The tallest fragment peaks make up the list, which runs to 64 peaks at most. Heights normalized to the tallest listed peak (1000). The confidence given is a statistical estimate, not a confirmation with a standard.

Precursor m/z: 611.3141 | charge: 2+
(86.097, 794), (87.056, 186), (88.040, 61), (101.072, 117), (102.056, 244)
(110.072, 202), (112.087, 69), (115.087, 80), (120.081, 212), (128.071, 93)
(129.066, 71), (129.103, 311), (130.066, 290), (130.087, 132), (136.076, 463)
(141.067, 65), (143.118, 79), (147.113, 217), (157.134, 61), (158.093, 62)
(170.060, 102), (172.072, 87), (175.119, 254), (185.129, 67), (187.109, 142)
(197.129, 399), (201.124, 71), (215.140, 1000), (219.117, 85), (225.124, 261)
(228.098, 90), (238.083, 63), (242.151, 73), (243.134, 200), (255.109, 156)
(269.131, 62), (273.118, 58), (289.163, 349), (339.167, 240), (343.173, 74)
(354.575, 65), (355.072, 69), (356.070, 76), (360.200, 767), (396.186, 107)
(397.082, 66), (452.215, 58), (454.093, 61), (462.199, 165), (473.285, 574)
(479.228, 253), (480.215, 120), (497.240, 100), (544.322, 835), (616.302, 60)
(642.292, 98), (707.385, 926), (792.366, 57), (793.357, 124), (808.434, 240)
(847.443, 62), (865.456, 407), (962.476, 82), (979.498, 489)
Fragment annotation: 86.097 -> immonium L/I, 87.056 -> immonium N, 101.072 -> int(AG-CO), 102.056 -> a1, 112.087 -> immonium R-NH3, 129.066 -> int(AG), 136.076 -> immonium Y, 157.134 -> int(AI-CO), 158.093 -> y1-NH3, 172.072 -> int(NG), 175.119 -> y1, 185.129 -> int(AI), 215.140 -> a2, 225.124 -> b2-H2O, 242.151 -> int(IAG), 243.134 -> b2, 255.109 -> int(NGT-H2O), 273.118 -> int(NGT), 289.163 -> y3, 339.167 -> b3-H2O, 343.173 -> y4-NH3, 360.200 -> y4, 396.186 -> b4-H2O, 473.285 -> y5, 497.240 -> b5-H2O, 544.322 -> y6, 707.385 -> y7, 808.434 -> y8, 847.443 -> y9-H2O, 865.456 -> y9, 962.476 -> y10-NH3, 979.498 -> y10
What it could be:
1) ELNGTYAIAGGR (confidence 0.99)
PTMs: none
Theoretical neutral mass: 1220.6149 Da
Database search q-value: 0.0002
Measured neutral mass: 1220.614 Da
Order taken from the database: E1-L2

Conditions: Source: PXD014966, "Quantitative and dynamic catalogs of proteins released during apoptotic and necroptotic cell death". The origin of the sample is Homo sapiens. The study maps proteins released by human myeloid cells undergoing TNF-induced apoptosis or necroptosis using label-free proteomics in time-course experiments. These runs are total proteomes of cells treated with vehicle, a caspase inhibitor, or TNF plus a SMAC mimetic for 1 to 7 hours. Sample details: time: 7 h; method: label-free. The protease used was trypsin. The spectra were recorded with HCD fragmentation.